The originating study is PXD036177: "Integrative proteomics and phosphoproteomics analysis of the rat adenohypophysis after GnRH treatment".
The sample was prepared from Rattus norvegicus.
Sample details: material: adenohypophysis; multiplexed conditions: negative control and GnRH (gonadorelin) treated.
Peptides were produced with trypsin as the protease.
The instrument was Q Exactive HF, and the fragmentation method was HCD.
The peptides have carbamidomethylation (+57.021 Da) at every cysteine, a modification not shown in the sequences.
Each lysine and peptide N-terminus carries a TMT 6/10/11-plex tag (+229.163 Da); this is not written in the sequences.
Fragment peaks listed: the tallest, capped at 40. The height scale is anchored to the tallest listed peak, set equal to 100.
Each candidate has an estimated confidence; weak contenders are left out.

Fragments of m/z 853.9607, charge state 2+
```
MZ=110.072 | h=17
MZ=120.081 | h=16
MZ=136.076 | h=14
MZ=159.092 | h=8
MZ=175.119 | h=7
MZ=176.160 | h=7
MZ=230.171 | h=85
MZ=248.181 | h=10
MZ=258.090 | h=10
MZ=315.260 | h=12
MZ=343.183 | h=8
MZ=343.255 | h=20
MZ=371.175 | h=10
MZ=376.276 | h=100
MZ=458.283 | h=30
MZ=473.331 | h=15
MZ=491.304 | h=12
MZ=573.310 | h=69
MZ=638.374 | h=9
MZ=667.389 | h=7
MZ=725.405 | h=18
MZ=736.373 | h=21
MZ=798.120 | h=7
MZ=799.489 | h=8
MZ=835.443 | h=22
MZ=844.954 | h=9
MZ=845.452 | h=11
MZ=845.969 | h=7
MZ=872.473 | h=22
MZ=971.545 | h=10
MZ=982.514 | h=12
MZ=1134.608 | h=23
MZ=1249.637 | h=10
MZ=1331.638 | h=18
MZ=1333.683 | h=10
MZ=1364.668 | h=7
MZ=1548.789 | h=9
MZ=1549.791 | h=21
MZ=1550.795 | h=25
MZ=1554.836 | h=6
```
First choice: LN(deam)DYVFSFDK
Estimated confidence: confident, 99%
Chemical formula: C75[13C]8H121N13[15N]2O23 | Error: +5.8 ppm | Bond coverage: 9 of 9 | From protein: Arginine--tRNA ligase, cytoplasmic (Rars1, P40329) | Position in protein: 513-522 | Species: Rattus norvegicus | Observed mass: 1705.907 Da | Residues whose order the peaks leave open: none
Ions assigned: {"y1": 376.276, "whole tag": 230.171, "b3": 573.310, "b2": 458.283, "y7": 1134.608, "y5": 872.473, "b5": 835.443, "b4": 736.373, "b1": 343.255, "y4": 725.405, "b9": 1331.638, "immonium F": 120.081, "immonium Y": 136.076, "a1": 315.260, "y2": 491.304, "b6": 982.514, "precursor-NH3++": 845.452, "y8": 1249.637, "y6": 971.545, "y3": 638.374, "precursor-H2O++": 844.954, "y9": 1364.668}